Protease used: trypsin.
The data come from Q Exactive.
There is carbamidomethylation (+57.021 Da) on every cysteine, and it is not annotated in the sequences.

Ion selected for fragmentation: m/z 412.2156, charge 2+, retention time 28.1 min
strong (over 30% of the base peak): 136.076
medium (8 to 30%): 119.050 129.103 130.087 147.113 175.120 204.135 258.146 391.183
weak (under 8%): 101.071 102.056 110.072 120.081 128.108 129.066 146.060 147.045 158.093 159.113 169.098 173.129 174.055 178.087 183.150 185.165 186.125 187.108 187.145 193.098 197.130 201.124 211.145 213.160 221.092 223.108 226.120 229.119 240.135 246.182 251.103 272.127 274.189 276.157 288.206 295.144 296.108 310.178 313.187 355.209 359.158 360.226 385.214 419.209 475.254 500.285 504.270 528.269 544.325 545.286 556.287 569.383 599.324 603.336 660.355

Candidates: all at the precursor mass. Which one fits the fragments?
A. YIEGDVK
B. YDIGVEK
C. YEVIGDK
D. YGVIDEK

Candidate D. Per candidate, the matched b and y ions number 3 for A, 3 for B, 2 for C and 7 for D.

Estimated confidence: near certain, 99%
Annotation: 136.076 [Y immonium] | 129.103 [y1-H2O] | 258.146 [y2-H2O] | 147.113 [y1] | 130.087 [y1-NH3] | 391.183 [y3] | 276.157 [y2] | 660.355 [y6] | 504.270 [y4] | 221.092 [b2] | 185.165 [internal VI-CO] | 229.119 [internal ID] | 201.124 [internal ID-CO] | 193.098 [a2] | 102.056 [E immonium] | 603.336 [y5] | 213.160 [internal VI]